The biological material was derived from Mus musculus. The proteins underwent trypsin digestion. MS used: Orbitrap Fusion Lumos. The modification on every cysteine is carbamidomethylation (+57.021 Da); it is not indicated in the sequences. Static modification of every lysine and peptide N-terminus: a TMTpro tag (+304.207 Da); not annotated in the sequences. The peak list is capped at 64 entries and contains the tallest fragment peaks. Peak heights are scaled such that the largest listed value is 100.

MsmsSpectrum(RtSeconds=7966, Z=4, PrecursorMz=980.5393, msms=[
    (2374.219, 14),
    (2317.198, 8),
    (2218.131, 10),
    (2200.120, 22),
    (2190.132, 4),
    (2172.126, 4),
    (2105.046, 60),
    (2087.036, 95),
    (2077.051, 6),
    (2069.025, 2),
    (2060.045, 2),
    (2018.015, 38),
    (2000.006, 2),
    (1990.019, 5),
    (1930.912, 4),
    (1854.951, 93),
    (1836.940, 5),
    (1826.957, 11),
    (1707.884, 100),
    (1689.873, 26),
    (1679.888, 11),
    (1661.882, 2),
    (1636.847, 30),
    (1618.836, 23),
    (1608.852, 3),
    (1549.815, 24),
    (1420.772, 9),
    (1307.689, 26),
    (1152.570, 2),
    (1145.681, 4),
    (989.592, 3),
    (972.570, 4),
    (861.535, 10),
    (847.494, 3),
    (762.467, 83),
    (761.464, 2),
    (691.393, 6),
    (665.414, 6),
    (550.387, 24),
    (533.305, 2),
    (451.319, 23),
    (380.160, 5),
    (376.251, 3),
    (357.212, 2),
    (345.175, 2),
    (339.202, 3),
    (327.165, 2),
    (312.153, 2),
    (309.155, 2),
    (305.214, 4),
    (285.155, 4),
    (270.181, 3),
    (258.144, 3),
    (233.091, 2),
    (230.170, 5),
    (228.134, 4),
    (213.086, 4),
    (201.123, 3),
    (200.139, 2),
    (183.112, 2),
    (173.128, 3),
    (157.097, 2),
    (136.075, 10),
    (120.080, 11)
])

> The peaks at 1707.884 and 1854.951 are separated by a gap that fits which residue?
The difference is 147.067, which corresponds to phenylalanine (F), residue mass 147.068.

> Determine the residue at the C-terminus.
Lysine [K].

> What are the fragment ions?
- 1707.884: b13
- 2087.036: b16-H2O
- 1854.951: b14
- 762.467: y4
- 2105.046: b16
- 2018.015: b15
- 1636.847: b12
- 1689.873: b13-H2O
- 1307.689: b9
- 1549.815: b11
- 550.387: y2
- 1618.836: b12-H2O
- 451.319: y1
- 2200.120: b17-H2O
- 2374.219: b19
- 120.080: immonium F
- 1679.888: a13
- 1826.957: a14
- 136.075: immonium Y
- 861.535: y5
- 2218.131: b17
- 1420.772: b10
- 2317.198: b18
- 691.393: b4
- 665.414: y3
- 2077.051: a16
- 1836.940: b14-H2O
- 1990.019: a15
- 213.086: PD internal
- 2190.132: a17
- 1145.681: y8
- 285.155: GVQ internal
- 228.134: VQ internal
- 972.570: y6-NH3
- 305.214: whole tag
- 258.144: GLS internal
- 989.592: y6
- 201.123: SL internal
- 173.128: SL-CO internal
- 376.251: b1
- 847.494: b5
- 1608.852: a12
- 270.181: IVG internal
- 200.139: VQ-CO internal
- 183.112: SL-H2O internal
- 157.097: VG internal
- 312.153: VPD internal
- 345.175: GLSS internal
- 357.212: SIVG internal
- 2000.006: b15-H2O

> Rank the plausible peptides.
ASLDRPFTDLESAFYSIVGLSSLGVQVPDVK [0.99]